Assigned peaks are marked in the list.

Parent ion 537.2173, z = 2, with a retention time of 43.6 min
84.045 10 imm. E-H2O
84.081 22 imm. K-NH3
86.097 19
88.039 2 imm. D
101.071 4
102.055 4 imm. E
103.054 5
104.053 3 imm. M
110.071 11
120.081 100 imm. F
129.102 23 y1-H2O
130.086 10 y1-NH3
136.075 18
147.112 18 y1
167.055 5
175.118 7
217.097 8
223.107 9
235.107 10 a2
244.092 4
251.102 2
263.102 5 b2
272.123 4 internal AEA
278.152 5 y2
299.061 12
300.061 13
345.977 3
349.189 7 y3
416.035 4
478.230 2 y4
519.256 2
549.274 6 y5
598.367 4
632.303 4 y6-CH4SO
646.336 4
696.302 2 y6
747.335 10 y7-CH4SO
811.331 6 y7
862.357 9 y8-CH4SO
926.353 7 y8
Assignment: FDDM[Oxidation]AEAMK
Confidence: confident, 99%
Chemical formula: C44H68N10O17S2; Theoretical neutral mass: 1072.4205 Da; Precursor mass error: -0.5 ppm; Matched intensity: 67%; Bonds covered: 8 of 8; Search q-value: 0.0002; Organism: Mytilus edulis; Neutral mass: 1072.420 Da; Residues whose order the peaks leave open: none

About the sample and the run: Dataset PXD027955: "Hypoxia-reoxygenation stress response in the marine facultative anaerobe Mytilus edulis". The sample material stems from Mytilus edulis. The sample: material: digestive gland mitochondria; extract: phosphoprotein enrichment; treatment: normoxic control. Enzyme: trypsin. Mass spectrometer used: Q Exactive.